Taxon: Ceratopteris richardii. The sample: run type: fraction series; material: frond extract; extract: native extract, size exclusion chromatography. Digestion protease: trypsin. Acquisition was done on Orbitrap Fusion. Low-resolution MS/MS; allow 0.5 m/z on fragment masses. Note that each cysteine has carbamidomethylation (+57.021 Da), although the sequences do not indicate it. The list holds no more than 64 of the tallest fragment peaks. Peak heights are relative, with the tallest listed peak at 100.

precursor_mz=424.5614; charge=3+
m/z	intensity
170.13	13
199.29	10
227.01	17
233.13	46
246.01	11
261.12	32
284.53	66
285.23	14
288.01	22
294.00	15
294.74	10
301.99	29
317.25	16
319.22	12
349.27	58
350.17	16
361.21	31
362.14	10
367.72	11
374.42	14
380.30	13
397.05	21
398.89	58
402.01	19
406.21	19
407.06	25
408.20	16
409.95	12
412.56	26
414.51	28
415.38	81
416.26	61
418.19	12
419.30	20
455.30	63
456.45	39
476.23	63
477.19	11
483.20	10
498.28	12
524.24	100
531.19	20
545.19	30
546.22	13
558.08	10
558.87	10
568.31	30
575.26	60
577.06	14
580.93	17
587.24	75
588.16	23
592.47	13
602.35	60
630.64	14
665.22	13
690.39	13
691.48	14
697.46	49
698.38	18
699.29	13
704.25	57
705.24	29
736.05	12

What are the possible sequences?
RGQILEVDGER
Estimated probability: 0.99

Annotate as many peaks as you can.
{"284.53": "b5++", "349.27": "b6++", "361.21": "y3", "362.14": "y3 M+1", "398.89": "b7++", "455.30": "b4", "476.23": "y4", "477.19": "y4 M+1", "568.31": "b5", "575.26": "y5", "697.46": "b6", "698.38": "b6 M+1", "704.25": "y6", "705.24": "y6 M+1"}